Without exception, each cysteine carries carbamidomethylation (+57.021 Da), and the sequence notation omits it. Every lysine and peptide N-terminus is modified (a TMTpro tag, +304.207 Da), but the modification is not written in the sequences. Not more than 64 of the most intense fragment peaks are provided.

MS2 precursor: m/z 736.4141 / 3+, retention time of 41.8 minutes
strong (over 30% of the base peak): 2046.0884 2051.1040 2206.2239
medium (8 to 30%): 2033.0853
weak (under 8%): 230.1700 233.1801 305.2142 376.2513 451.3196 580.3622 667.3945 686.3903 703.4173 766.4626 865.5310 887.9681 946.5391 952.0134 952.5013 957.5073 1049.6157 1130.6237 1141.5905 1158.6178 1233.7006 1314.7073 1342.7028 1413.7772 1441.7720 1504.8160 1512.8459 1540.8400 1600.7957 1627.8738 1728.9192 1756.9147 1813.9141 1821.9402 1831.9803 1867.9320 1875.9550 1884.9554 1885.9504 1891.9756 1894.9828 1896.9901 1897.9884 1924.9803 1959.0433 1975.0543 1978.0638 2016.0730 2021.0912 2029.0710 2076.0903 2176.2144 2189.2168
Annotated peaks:
* 451.3196 = y1+
* 580.3622 = y2+
* 667.3945 = y3+
* 766.4626 = y4+
* 865.5310 = y5+
* 1049.6157 = y7+
* 1233.7006 = y9+
* 1504.8160 = y12+
* 1831.9803 = y16+
* 376.2513 = b1+
* 703.4173 = b5+
* 1158.6178 = b10+
* 1342.7028 = b12+
* 1441.7720 = b13+
* 1540.8400 = b14+
* 1627.8738 = b15+
* 1756.9147 = b16+
* 686.3903 = b5-NH3+
* 957.5073 = b8-NH3+
* 1141.5905 = b10-NH3+
* 1130.6237 = a10+
* 1314.7073 = a12+
* 1413.7772 = a13+
* 1512.8459 = a14+
* 1728.9192 = a16+
* 305.2142 = cleaved tag
Peptide matches:
1) AGGGRPSSPSPSVVSEK (prob. 0.99)
Mods: only the fixed ones
Precursor error: +0.1 ppm
Share of listed intensity explained: 22%
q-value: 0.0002
Protein match: Calcium-dependent secretion activator 1 (Cadps, Q62717)
Location: 82-98
Species: Rattus norvegicus

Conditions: Sampled organism(s): Rattus norvegicus. The proteins underwent trypsin digestion. Instrument of acquisition: Q Exactive HF.